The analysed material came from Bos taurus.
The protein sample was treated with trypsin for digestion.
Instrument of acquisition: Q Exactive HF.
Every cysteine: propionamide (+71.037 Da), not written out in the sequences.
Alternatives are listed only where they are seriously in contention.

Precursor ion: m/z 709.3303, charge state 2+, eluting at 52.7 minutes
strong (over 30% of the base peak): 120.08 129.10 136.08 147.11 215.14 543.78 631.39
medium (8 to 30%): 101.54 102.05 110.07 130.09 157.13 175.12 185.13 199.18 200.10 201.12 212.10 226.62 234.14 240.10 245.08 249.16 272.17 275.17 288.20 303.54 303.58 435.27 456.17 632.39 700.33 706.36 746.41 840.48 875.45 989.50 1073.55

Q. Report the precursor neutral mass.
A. First m/z − 1.00728, then × 2: 1416.646 Da.

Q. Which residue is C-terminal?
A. R, arginine.

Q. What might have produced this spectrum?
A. {"EDSPNEDPVFLR": "99%"}

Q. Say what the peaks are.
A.
y(5) 631.39
Imm-F 120.08
y(9)(2+) 543.78
y(1) 175.12
y(6) 746.41
a(1) 102.05
y(8) 989.50
int(PN) 212.10
y(2) 288.20
y(3) 435.27
int(PNED) 456.17
p-18(2+) 700.33
b(2) 245.08

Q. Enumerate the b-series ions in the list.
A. b2.

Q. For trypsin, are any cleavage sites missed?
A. No site was missed.

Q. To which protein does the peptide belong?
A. cGMP-dependent protein kinase 1 (PRKG1, P00516), residues 271 to 282.

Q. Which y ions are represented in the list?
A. y1, y2, y3, y5, y6, y8 and y9.